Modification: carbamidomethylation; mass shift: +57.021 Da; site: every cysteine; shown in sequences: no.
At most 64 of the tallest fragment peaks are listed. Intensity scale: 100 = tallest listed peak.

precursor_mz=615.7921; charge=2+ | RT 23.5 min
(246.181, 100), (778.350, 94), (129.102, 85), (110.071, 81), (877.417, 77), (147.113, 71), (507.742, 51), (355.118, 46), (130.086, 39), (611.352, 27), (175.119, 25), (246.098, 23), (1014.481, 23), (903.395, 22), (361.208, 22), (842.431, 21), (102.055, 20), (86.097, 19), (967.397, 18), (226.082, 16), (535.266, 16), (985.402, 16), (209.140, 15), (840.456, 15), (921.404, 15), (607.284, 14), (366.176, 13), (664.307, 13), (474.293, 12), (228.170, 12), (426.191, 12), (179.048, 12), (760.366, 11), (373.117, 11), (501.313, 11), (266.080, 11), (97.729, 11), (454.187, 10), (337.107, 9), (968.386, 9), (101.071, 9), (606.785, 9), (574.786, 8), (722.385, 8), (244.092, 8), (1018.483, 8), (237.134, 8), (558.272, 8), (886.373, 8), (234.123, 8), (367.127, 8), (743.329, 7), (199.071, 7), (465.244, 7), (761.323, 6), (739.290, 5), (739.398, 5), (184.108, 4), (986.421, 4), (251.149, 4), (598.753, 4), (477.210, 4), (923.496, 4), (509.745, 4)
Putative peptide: ENM[Oxidation]TQHLDVK (prob. 99%)
Modifications: oxidation on M3 | Formula: C50H83N15O19S | Precursor error: -1.1 ppm | Explained intensity: 51% | Backbone bonds with an ion: 7 of 9 | From protein: Calcium-transporting ATPase (Atp2b4, E9Q828) | Protein positions: 1122-1131 | Organism: Mus musculus | Measured neutral mass: 1229.570 Da
Interpreted peaks:
m/z 147.113: y1 +K
m/z 246.181: y2 +V
m/z 361.208: y3 +D
m/z 474.293: y4 +L
m/z 611.352: y5 +H
m/z 840.456: y7 +TQ
m/z 244.092: b2 +EN
m/z 985.402: b8
m/z 129.102: y1-H2O
m/z 130.086: y1-NH3
m/z 228.170: y2-H2O
m/z 722.385: y6-NH3
m/z 923.496: y8-CH4SO
m/z 226.082: b2-H2O
m/z 373.117: b3-H2O
m/z 921.404: b8-CH4SO
m/z 967.397: b8-H2O
m/z 102.055: a1
m/z 606.785: precursor-H2O 2+
m/z 607.284: precursor-NH3 2+
m/z 251.149: internal HL
m/z 366.176: internal HLD
m/z 465.244: internal HLDV
m/z 86.097: imm. L/I
m/z 101.071: imm. Q
m/z 110.071: imm. H

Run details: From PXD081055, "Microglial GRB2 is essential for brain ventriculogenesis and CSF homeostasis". The sample under study is from Mus musculus. Experimental condition: material: whole brain; genotype: wild type (Grb2 fl/fl control). Digested with trypsin. Acquired on Q Exactive Plus with HCD.